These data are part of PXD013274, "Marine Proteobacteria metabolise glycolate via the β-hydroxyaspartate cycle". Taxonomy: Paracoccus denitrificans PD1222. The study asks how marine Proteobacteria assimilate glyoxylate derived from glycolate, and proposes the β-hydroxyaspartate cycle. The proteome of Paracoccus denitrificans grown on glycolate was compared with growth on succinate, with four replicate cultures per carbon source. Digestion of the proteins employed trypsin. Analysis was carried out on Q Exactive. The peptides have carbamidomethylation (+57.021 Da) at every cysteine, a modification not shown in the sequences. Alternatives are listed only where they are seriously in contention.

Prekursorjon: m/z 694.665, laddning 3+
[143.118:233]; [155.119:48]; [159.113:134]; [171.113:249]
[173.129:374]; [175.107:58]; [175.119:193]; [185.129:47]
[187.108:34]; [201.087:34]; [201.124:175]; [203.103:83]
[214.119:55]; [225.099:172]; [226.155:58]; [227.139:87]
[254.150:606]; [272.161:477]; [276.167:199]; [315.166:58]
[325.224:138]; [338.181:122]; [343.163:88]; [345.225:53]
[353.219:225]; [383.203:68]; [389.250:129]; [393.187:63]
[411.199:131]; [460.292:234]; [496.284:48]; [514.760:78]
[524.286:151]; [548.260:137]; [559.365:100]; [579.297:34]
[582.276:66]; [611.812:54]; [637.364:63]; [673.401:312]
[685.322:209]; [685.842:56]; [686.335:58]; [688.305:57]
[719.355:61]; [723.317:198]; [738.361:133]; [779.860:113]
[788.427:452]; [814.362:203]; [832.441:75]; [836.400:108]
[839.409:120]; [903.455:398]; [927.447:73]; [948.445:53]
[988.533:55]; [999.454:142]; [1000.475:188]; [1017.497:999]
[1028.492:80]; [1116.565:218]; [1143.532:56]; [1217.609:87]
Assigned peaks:
y1: 175.119
y4: 548.260
y5: 685.322
y5²⁺: 343.163
y6: 814.362
y7: 927.447
y8: 1028.492
y9: 1143.532
y12²⁺: 723.317
y13²⁺: 779.860
y14²⁺: 836.400
y16²⁺: 948.445
b2: 187.108
b4: 411.199
b5: 524.286
b6: 637.364
b4-H2O: 393.187
a2: 159.113
a4: 383.203
a5: 496.284
SHL internal: 338.181
Candidates, best first: {"SVSHLIAACDTLEHNCVR": "99%"}
Bonds covered: 11 of 17
Organism: Paracoccus denitrificans
Measured neutral mass: 2080.973 Da